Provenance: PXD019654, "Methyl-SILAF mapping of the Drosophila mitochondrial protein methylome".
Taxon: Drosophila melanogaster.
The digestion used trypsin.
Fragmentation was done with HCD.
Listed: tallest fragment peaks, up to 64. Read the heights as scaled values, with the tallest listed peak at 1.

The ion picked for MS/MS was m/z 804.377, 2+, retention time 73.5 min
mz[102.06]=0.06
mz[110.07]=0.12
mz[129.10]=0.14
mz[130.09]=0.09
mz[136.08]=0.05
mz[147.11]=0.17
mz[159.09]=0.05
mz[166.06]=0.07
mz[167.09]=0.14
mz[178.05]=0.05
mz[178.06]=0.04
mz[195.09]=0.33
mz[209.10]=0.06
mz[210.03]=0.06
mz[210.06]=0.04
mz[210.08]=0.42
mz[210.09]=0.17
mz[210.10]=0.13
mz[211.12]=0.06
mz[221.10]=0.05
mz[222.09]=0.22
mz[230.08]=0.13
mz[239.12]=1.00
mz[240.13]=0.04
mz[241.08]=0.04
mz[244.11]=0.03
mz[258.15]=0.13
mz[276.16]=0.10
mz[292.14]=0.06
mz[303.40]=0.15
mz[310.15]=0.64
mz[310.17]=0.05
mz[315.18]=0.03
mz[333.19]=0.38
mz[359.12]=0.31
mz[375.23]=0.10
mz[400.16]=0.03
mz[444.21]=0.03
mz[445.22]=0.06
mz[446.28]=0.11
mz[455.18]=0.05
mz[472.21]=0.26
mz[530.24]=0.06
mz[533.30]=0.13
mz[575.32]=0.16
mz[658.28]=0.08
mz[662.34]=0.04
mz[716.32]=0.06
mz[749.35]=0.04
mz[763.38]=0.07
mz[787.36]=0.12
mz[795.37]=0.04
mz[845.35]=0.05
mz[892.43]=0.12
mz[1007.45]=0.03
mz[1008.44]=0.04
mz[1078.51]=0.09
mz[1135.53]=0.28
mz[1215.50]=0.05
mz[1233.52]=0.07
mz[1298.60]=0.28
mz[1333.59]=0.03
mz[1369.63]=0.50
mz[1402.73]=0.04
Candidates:
1) THAYGWETESAVEK | very strong
Intensity explained: 55%
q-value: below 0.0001
Source protein: Cysteine desulfurase, mitochondrial (Nfs1, Q9VKD3)
Residues: 97-110
Observed mass: 1606.739 Da
Peaks accounted for:
mz[102.06]=0.06 "E immonium"
mz[110.07]=0.12 "H immonium"
mz[129.10]=0.14 "y(1)-H2O+"
mz[130.09]=0.09 "y(1)-NH3+"
mz[136.08]=0.05 "Y immonium"
mz[147.11]=0.17 "y(1)+"
mz[159.09]=0.05 "W immonium"
mz[166.06]=0.07 "?"
mz[167.09]=0.14 "?"
mz[178.05]=0.05 "?"
mz[178.06]=0.04 "?"
mz[195.09]=0.33 "?"
mz[209.10]=0.06 "int HA"
mz[210.03]=0.06 "?"
mz[210.06]=0.04 "?"
mz[210.08]=0.42 "?"
mz[210.09]=0.17 "?"
mz[210.10]=0.13 "?"
mz[211.12]=0.06 "a(2)+"
mz[221.10]=0.05 "b(2)-H2O+"
mz[222.09]=0.22 "?"
mz[230.08]=0.13 "?"
mz[239.12]=1.00 "b(2)+"
mz[240.13]=0.04 "?"
mz[241.08]=0.04 "?"
mz[244.11]=0.03 "int GW"
mz[258.15]=0.13 "y(2)-H2O+"
mz[276.16]=0.10 "y(2)+"
mz[292.14]=0.06 "b(3)-H2O+"
mz[303.40]=0.15 "?"
mz[310.15]=0.64 "b(3)+"
mz[310.17]=0.05 "?"
mz[315.18]=0.03 "?"
mz[333.19]=0.38 "?"
mz[359.12]=0.31 "?"
mz[375.23]=0.10 "y(3)+"
mz[400.16]=0.03 "?"
mz[444.21]=0.03 "?"
mz[445.22]=0.06 "?"
mz[446.28]=0.11 "?"
mz[455.18]=0.05 "?"
mz[472.21]=0.26 "?"
mz[530.24]=0.06 "b(5)+"
mz[533.30]=0.13 "y(5)+"
mz[575.32]=0.16 "?"
mz[658.28]=0.08 "?"
mz[662.34]=0.04 "y(6)+"
mz[716.32]=0.06 "b(6)+"
mz[749.35]=0.04 "?"
mz[763.38]=0.07 "y(7)+"
mz[787.36]=0.12 "?"
mz[795.37]=0.04 "precursor-H2O++"
mz[845.35]=0.05 "b(7)+"
mz[892.43]=0.12 "y(8)+"
mz[1007.45]=0.03 "?"
mz[1008.44]=0.04 "?"
mz[1078.51]=0.09 "y(9)+"
mz[1135.53]=0.28 "y(10)+"
mz[1215.50]=0.05 "b(11)-H2O+"
mz[1233.52]=0.07 "b(11)+"
mz[1298.60]=0.28 "y(11)+"
mz[1333.59]=0.03 "?"
mz[1369.63]=0.50 "y(12)+"
mz[1402.73]=0.04 "?"